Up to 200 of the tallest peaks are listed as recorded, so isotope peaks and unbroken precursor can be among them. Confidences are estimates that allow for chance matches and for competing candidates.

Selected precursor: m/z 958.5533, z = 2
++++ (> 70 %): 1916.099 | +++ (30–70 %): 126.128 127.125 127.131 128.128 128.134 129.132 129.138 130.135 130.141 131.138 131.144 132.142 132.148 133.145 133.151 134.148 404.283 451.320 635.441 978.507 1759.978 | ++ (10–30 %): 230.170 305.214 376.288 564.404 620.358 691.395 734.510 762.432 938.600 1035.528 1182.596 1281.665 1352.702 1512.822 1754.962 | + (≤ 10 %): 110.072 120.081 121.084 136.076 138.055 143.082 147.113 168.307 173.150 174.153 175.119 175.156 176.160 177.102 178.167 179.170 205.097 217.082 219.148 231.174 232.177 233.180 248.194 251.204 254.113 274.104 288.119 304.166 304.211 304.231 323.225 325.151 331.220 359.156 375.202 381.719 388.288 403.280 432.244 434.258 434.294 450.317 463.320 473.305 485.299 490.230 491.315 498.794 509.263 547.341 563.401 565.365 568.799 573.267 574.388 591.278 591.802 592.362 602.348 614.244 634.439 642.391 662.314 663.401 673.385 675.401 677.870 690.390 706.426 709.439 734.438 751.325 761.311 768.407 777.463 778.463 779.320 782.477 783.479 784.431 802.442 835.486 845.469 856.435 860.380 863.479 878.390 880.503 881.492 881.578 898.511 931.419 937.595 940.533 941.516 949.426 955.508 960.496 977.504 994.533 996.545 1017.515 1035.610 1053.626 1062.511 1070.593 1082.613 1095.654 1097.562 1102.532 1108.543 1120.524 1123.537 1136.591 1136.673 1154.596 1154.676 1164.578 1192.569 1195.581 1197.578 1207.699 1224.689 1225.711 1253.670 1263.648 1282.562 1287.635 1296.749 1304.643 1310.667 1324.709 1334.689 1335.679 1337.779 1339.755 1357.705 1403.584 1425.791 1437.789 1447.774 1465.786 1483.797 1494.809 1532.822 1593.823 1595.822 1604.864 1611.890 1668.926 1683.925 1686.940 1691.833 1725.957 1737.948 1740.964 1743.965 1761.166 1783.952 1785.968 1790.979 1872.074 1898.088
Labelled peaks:
- y1 +K[TMTpro], 451.320
- y2 +I, 564.404
- y3 +A, 635.441
- y4 +V, 734.510
- y5 +F, 881.578
- y6 +G, 938.600
- y7 +D, 1053.626
- y8 +T, 1154.676
- y9 +A, 1225.711
- y10 +A, 1296.749
- y11 +E, 1425.791
- y12 +S, 1512.822
- b1 +[TMTpro]-V, 404.283
- b2 +S, 491.315
- b3 +E, 620.358
- b4 +A, 691.395
- b5 +A, 762.432
- b6 +T, 863.479
- b7 +D, 978.507
- b8 +G, 1035.528
- b9 +F, 1182.596
- b10 +V, 1281.665
- b11 +A, 1352.702
- b12 +I, 1465.786
- y1-NH3, 434.294
- y7-H2O, 1035.610
- y8-H2O, 1136.673
- y9-H2O, 1207.699
- y12-H2O, 1494.809
- b2-H2O, 473.305
- b3-H2O, 602.348
- b4-H2O, 673.385
- b6-H2O, 845.469
- b7-H2O, 960.496
- b8-H2O, 1017.515
- b9-H2O, 1164.578
- b10-H2O, 1263.648
- b11-H2O, 1334.689
- b12-H2O, 1447.774
- a1, 376.288
- a2, 463.320
- a3, 592.362
- a4, 663.401
- a5, 734.438
- a6, 835.486
- a9, 1154.596
- a10, 1253.670
- a11, 1324.709
- a12, 1437.789
- prec, 1916.099
- AA internal, 143.082
- GF-CO internal, 177.102
- GF internal, 205.097
- SE internal, 217.082
- TDG internal, 274.104
- SEA internal, 288.119
- GFV internal, 304.166
- SEAA internal, 359.156
- GFVA internal, 375.202
- imm(F), 120.081
- tag ion, 305.214
- reporter, 126.128
- reporter, 127.125
- reporter, 127.131
- reporter, 128.128
- reporter, 128.134
- reporter, 129.132
- reporter, 129.138
- reporter, 130.135
- reporter, 130.141
- reporter, 131.138
- reporter, 131.144
- reporter, 132.142
- reporter, 132.148
- reporter, 133.145
- reporter, 133.151
- reporter, 134.148
- imm(F)+i, 121.084
Peptide: [TMTpro]-VSEAATDGFVAIK[TMTpro]
Probability: 99%
Chemical formula: C74[13C]14H144N16[15N]4O26 | Error: +0.5 ppm | Protein: UBX domain-containing protein 4 (UBXN4, A0A9F2WHS4) | Order taken from the database: none

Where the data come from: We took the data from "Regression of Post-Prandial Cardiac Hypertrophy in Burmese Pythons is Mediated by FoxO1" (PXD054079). Organism of origin: Python bivittatus. Recorded for this sample: material: heart ventricle tissue; mixed: pooled feeding timepoints (TMT multiplex). Peptides were produced with trypsin as the protease. Measured on Q Exactive HF-X. These are deconvoluted peaks, so an ion of higher charge, the precursor included, can appear at its 1+ m/z.